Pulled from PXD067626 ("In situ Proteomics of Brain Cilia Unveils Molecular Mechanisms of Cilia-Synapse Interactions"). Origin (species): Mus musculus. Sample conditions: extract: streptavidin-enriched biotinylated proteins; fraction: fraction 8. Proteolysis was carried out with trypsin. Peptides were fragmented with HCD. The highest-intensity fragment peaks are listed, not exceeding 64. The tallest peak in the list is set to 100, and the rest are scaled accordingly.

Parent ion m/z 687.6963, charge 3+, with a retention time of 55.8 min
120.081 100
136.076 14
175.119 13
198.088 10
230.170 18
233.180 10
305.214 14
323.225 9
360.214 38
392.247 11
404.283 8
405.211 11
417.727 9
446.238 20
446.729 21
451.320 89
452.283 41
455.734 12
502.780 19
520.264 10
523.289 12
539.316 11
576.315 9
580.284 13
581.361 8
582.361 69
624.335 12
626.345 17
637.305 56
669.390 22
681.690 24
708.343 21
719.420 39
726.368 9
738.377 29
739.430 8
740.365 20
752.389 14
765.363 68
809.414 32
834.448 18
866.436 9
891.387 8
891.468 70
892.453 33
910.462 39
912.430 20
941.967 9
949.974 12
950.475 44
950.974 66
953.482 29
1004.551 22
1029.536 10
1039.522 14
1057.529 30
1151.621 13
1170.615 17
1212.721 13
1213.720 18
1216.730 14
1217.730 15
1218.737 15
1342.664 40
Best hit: (tmtpro)-SMTNATFIGDHMK(tmtpro)
ID confidence: confident
PTMs: a TMTpro tag on the N-terminus and a TMTpro tag on K13
Calculated monoisotopic mass: 2060.0680 Da
Mass error: -0.5 ppm
Matched intensity: 55%
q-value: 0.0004
Measured neutral mass: 2060.067 Da
Cleavage: one end was not made by the enzyme
Ion assignments:
451.320	y1
582.361	y2
719.420	y3
360.214	y3^2
834.448	y4
417.727	y4^2
891.468	y5
446.238	y5^2
1004.551	y6
502.780	y6^2
1151.621	y7
576.315	y7^2
392.247	b1
523.289	b2
624.335	b3
738.377	b4
809.414	b5
910.462	b6
1057.529	b7
1170.615	b8
1342.664	b10
740.365	b11^2
892.453	b6-H2O
1039.522	b7-H2O
1029.536	a7
681.690	prec-H2O^3
120.081	immonium F
305.214	whole tag